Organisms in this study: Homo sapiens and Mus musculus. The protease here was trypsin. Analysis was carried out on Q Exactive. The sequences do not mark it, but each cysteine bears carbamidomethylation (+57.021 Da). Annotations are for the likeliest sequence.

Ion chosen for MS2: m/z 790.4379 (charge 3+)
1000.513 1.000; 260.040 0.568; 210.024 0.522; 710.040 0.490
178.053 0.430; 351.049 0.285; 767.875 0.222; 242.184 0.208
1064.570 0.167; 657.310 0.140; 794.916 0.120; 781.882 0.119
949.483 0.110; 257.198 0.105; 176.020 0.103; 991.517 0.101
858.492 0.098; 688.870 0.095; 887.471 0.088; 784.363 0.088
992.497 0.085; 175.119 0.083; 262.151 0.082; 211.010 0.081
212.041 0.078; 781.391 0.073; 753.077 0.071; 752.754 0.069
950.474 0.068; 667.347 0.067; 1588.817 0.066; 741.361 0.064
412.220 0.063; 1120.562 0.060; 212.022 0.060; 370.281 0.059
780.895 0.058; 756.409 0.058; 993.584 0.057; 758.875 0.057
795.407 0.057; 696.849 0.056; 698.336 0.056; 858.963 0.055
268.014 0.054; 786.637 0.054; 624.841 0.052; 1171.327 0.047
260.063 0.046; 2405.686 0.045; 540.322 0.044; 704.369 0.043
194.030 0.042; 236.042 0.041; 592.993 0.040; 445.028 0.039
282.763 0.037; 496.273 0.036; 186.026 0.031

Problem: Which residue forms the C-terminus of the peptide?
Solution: Arginine, i.e. R.

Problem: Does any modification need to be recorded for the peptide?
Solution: No, none to report.

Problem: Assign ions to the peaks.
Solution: 175.12 is y1; 858.49 is y7; 1120.56 is y9; 624.84 is y10(2+); 688.87 is y11(2+); 1588.82 is y13; 794.92 is y13(2+); 858.96 is y14(2+); 887.47 is y15(2+); 1000.51 is y17(2+); 667.35 is y17(3+); 1064.57 is y18(2+); 242.18 is b2; 370.28 is b3; 993.58 is b9; 756.41 is b13(2+); 991.52 is y17-18(2+); 412.22 is int. KPEG

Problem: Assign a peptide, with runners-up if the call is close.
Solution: IKKPEGKPDQKFDQKQELGR
Assignment confidence: very high